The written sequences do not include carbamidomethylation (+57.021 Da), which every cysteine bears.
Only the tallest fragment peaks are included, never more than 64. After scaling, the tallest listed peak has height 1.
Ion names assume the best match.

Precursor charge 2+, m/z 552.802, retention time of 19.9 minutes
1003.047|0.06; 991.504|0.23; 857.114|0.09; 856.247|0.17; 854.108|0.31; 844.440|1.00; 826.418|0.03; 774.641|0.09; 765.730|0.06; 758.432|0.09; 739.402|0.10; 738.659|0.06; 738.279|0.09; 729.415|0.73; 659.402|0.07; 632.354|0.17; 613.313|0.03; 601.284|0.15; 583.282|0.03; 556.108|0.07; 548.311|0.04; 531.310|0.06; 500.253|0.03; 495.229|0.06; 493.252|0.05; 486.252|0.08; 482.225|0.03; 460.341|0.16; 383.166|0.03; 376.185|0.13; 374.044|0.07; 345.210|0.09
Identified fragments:
- y8, 844.440
- y7, 729.415
- y9, 991.504
- y6, 632.354
- b3, 376.185
- y3, 345.210
- internal PTSVT, 486.252
- y5, 531.310
- y8-H2O, 826.418
Sequences that fit:
* LFDPTSVTPK: 0.99
Matched intensity: 56%
Backbone bonds with an ion: 6 of 9
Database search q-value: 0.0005
Precursor neutral mass: 1103.589 Da

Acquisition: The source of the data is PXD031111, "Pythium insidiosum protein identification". Organism(s): Pythium sp. PV So7. Experimental condition: strain: Pi-S; material: cell-free culture filtrate; medium: Sabouraud dextrose broth; time: 7 days; treatment: 37 °C (body temperature). Cleavage enzyme: trypsin. MS/MS acquired on Bruker Daltonics micrOTOF series.